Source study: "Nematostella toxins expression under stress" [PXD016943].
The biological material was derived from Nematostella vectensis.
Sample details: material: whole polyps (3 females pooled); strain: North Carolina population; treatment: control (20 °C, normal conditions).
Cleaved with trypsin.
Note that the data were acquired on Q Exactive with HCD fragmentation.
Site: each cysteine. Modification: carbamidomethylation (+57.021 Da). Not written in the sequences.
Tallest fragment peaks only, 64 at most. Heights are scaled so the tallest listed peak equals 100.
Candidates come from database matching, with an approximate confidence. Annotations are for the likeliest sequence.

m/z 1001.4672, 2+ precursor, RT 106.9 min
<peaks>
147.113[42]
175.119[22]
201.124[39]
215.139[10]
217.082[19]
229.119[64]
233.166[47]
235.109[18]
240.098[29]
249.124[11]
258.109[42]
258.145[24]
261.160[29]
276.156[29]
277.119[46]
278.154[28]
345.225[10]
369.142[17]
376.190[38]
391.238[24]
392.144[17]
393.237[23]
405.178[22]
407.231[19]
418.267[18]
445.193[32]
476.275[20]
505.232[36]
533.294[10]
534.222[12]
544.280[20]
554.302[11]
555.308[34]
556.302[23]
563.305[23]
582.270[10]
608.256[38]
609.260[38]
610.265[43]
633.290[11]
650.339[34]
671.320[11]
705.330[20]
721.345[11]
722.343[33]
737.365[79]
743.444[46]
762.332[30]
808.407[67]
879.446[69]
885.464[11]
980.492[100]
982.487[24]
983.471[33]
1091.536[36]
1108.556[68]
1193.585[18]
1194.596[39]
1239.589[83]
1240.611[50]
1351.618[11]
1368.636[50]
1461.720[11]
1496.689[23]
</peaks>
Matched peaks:
| m/z | ion |
|---|---|
| 147.113 | y1 +K |
| 276.156 | y2 +E |
| 476.275 | y4 +SL |
| 563.305 | y5 +S |
| 650.339 | y6 +S |
| 737.365 | y7 +S |
| 808.407 | y8 +A |
| 879.446 | y9 +A |
| 980.492 | y10 +T |
| 229.119 | b2 +LD |
| 376.190 | b3 +F |
| 505.232 | b4 +E |
| 633.290 | b5 +Q |
| 762.332 | b6 +E |
| 258.145 | y2-18 |
| 1351.618 | y13-18 |
| 201.124 | a2 |
| 392.144 | internal DFE |
| 405.178 | internal FEQ |
| 534.222 | internal FEQE |
Candidate sequences: {"LDFEQEMETAASSSSLEK": "90%"}
Modified residues: none; Matched intensity: 38%; Bond coverage: 14 of 17; From protein: Uncharacterized protein (NEMVEDRAFT_v1g242065, A7S0V7); Position in protein: 221-238; Neutral mass: 2000.920 Da; Order taken from the database: L1-D2, M7-E8, S15-L16